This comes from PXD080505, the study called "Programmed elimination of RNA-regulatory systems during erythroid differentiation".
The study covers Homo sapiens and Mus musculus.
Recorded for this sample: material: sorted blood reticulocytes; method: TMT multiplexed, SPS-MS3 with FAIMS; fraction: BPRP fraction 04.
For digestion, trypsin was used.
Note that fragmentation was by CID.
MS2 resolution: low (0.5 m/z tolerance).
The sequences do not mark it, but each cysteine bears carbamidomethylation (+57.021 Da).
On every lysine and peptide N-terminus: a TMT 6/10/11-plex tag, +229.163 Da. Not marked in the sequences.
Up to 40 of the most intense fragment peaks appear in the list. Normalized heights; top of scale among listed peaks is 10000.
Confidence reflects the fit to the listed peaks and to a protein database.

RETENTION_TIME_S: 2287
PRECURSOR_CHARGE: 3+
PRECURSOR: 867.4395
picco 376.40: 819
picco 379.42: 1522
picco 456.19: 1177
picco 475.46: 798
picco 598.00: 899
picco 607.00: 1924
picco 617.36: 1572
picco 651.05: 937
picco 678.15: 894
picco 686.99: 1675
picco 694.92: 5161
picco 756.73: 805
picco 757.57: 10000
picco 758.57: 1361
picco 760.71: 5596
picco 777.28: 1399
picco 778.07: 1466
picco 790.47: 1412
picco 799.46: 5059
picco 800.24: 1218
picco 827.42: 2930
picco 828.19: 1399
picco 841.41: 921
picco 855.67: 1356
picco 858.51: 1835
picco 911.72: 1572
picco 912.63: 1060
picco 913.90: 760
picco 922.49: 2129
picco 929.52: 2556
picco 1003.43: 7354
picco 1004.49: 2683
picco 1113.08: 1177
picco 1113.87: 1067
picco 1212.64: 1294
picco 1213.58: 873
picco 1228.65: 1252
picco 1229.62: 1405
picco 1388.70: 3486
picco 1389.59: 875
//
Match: CLNCPEPQCPSVATPGQVK
Confidence in the match: near certain
Mods: only the fixed ones
Chemical formula: C104[13C]8H184N28[15N]2O34S3
Calculated mass: 2599.2962 Da
Precursor error: +0.2 ppm
Matched intensity: 77%
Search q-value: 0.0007
Source protein: E3 ubiquitin-protein ligase RNF14 (Rnf14, Q9JI90)
Protein's organism: Mus musculus
Observed mass: 2599.297 Da
Order not fixed by the main ion series: C1-N3, P5-E6, P7-Q8, P10-V12, P15-Q17
Peaks accounted for:
y1	376.40
y5++	379.42
y2	475.46
y10-H2O++	598.00
y10++	607.00
b3	617.36
y11++	686.99
b9++	694.92
y5	757.57
y5 13C	758.57
b4	777.28
b11-H2O++	778.07
y13-H2O++	790.47
y13++	799.46
b12-H2O++	827.42
y6-NH3	841.41
y6	858.51
b14++	922.49
y7	929.52
b6	1003.43
b6 13C	1004.49
b18++	1113.08
y10	1212.64
y10 13C	1213.58
b8	1228.65
b9	1388.70
b9 13C	1389.59